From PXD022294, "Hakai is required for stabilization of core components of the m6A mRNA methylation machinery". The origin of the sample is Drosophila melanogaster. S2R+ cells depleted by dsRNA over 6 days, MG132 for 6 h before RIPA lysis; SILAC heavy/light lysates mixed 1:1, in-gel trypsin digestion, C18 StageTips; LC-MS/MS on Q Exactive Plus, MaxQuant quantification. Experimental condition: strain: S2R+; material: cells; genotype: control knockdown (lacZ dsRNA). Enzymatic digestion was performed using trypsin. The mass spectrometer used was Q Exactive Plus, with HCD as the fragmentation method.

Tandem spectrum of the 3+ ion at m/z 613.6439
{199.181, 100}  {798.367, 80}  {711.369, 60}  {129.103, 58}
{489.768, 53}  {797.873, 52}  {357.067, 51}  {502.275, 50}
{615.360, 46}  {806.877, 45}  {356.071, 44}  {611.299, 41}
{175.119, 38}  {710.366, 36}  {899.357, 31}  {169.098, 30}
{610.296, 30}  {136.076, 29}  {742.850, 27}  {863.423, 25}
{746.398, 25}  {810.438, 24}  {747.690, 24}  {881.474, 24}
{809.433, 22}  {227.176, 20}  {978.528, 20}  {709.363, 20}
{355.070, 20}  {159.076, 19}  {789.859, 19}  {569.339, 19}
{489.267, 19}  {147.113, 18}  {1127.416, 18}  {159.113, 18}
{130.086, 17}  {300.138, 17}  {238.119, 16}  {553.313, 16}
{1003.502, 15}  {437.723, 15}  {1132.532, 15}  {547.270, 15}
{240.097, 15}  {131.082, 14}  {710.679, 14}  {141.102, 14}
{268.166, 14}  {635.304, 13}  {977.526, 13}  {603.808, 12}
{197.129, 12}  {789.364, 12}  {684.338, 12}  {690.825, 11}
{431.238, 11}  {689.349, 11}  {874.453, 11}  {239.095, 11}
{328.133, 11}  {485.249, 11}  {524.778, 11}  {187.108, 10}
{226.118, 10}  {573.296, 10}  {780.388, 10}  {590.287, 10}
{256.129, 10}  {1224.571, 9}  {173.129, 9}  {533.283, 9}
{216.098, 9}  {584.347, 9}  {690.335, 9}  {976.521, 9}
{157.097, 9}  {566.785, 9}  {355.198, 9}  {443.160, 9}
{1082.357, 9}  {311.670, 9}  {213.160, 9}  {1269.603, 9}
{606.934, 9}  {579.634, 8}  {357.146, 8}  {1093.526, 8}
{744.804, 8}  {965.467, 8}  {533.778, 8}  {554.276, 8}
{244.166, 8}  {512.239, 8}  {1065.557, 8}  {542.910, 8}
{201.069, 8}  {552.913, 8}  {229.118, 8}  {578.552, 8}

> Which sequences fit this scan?
LLQSQHEEQMLAQQR
Reliability: almost certain, 99%

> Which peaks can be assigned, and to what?
y1 = 175.119; y3 = 431.238; y4 = 502.275; y5 = 615.360; y6 = 746.398; y7 = 874.453; y8 = 1003.502; y9 = 1132.532; y10 = 1269.603; y10++ = 635.304; y12++ = 742.850; y13++ = 806.877; y14++ = 863.423; b2 = 227.176; b8 = 965.467; b9 = 1093.526; b9++ = 547.270; b10 = 1224.571; y4-NH3 = 485.249; y11-H2O++ = 690.335; y11-NH3++ = 690.825; y13-H2O++ = 797.873; y13-NH3++ = 798.367; a2 = 199.181

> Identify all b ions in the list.
b2, b8, b9 and b10.

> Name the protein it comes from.
EG:BACR25B3.9 protein (Klp3A, Q9XZ29), residues 918 to 932.

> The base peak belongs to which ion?
The ion observed at m/z 199.181 is a2. It represents the first 2 residues (LL), charge 1+, minus CO.

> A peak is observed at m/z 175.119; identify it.
m/z 175.119 is labelled y1, which refers to the last residue (R), charge 1+.